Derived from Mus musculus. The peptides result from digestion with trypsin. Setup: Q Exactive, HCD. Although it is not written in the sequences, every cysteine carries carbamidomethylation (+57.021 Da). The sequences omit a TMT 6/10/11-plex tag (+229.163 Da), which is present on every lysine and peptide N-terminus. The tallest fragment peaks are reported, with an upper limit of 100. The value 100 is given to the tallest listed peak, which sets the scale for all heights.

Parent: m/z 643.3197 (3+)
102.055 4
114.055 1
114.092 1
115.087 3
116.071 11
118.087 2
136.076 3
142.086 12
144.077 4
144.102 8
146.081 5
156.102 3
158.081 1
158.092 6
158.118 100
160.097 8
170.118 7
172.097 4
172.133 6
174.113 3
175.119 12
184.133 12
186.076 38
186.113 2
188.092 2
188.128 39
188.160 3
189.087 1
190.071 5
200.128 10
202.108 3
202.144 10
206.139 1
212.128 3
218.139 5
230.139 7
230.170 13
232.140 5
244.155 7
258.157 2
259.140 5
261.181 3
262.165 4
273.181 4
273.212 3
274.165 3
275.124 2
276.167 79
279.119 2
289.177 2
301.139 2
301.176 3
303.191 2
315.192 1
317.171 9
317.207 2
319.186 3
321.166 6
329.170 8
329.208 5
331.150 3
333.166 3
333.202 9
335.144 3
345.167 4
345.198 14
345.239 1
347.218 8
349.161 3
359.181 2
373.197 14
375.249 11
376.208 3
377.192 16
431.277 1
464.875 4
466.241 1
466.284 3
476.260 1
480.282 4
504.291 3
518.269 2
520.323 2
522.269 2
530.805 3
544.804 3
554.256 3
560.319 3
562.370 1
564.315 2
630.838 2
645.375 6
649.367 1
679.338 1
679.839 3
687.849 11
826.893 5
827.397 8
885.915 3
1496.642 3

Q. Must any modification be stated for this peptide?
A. Nope.

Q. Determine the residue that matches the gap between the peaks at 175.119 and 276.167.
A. Delta = 101.048; match: threonine (T) (residue mass 101.048).

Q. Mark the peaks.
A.
mz,ion
175.119,y1
276.167,y2
554.256,y4
335.144,y5^2+
345.198,b1
480.282,b4^2+
544.804,b5^2+
687.849,b8^2+
826.893,b10^2+
158.092,y1-17
258.157,y2-18
259.140,y2-17
679.338,b8-17^2+
102.055,immonium E
136.076,immonium Y
230.170,intact tag
827.397,b10^2+ isotope

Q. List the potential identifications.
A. DQKEEGNDYDTR [high]